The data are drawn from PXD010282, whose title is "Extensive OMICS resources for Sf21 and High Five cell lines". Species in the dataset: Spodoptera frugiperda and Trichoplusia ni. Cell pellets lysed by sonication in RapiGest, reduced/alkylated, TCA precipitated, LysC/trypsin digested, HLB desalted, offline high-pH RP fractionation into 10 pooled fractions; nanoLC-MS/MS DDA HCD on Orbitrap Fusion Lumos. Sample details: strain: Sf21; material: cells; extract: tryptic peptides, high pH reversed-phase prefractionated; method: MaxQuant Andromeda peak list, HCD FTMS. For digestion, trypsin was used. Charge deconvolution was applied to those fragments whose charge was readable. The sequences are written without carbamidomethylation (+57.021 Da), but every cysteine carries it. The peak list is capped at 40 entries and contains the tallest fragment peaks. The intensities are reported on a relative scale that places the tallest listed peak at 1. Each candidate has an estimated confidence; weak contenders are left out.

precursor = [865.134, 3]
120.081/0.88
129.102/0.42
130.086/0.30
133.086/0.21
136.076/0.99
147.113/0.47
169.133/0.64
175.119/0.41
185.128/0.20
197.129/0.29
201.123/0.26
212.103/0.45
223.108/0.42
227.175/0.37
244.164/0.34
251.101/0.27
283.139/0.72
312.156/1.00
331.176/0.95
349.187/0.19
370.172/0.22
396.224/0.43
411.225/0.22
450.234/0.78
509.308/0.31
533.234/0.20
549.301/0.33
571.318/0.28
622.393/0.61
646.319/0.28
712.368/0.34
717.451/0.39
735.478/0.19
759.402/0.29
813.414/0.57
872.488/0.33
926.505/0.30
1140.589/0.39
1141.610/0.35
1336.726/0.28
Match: YSPNAILLIASNPVDVLTYVTW(+15.99)K [0.90]
Chemical formula: C122H189N27O35
Theoretical neutral mass: 2592.3839 Da
Bonds covered: 14 of 22
Order not fixed by the main ion series: Y1-S2, P3-A5, I9-N12, P13-V14, D15-V16
Peak labels: 129.102 [y1-H2O], 130.086 [y1-NH3], 136.076 [Imm-Y], 147.113 [y1], 223.108 [a2], 251.101 [b2], 283.139 [int(PNA)], 312.156 [int(PVD)], 331.176 [y2-H2O], 349.187 [y2], 370.172 [int(SPNA)], 396.224 [int(PNAI)], 411.225 [int(PVDV)], 450.234 [y3], 509.308 [int(PNAIL)], 533.234 [b5], 549.301 [y4], 622.393 [int(PNAILL)], 646.319 [b6], 712.368 [y5], 759.402 [b7], 813.414 [y6], 872.488 [b8], 926.505 [y7], 1140.589 [y9], 1336.726 [y11]